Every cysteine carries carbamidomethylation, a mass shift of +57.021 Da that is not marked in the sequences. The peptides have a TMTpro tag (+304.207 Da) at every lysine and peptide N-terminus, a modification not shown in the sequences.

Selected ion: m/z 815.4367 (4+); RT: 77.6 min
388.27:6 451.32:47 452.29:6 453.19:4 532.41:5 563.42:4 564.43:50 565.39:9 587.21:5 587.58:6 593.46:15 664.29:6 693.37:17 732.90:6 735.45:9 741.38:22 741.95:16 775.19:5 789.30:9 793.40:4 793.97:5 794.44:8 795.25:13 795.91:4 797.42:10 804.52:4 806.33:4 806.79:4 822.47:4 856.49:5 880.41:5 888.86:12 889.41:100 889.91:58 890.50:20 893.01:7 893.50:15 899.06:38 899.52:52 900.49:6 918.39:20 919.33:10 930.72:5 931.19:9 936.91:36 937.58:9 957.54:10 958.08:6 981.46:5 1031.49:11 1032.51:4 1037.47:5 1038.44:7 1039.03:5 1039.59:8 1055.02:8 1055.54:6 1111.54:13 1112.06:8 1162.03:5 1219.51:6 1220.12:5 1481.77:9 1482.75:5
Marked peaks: 451.32 [y1], 564.43 [y2], 693.37 [y3], 1037.47 [y6], 1481.77 [y10], 957.54 [y11(2+)], 1039.59 [y12(2+)], 735.45 [b5], 822.47 [b6], 1038.44 [b8], 889.41 [b12(2+)], 981.46 [b14(2+)], 1055.02 [b15(2+)], 1112.06 [b16(2+)], 1162.03 [b17(2+)], 918.39 [y5-H2O], 664.29 [b11-H2O(2+)], 794.44 [a6], 741.38 [y14(3+) or y10(2+)], 452.29 [y1 isotope], 565.39 [y2 isotope], 919.33 [y5-H2O isotope], 1482.75 [y10 isotope]
Peptide candidates:
  GTGNTSTDGSYKPSFLTDQELK 99%
Calculated monoisotopic mass: 3257.7237 Da
Matched intensity: 45%
Backbone bonds with an ion: 13 of 21
Taxon: Homo sapiens
Measured neutral mass: 3257.718 Da
Order not shown by the fragments: G1-T5, T7-D8, G9-S10, P13-S14, D18-Q19

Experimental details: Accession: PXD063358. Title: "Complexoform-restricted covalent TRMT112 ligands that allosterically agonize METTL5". Taxon: Homo sapiens. Experimental condition: strain: Ramos; material: cells; extract: streptavidin enrichment of probe-labelled proteins (protein-directed ABPP); method: TMT multiplex, MS3, Orbitrap; multiplexed conditions: DMSO or competitors FWG-1A, FWG-1B, FWG-2A, FWG-2B (50 µM, 3 h) followed by alkyne probes FWG-3A, FWG-3B, FWG-4A, FWG-4B (10 µM, 1 h); fraction: 08. Proteins were proteolysed with trypsin. Tandem mass spectra were obtained by CID. Fragment masses are of low resolution, good to about 0.5 m/z.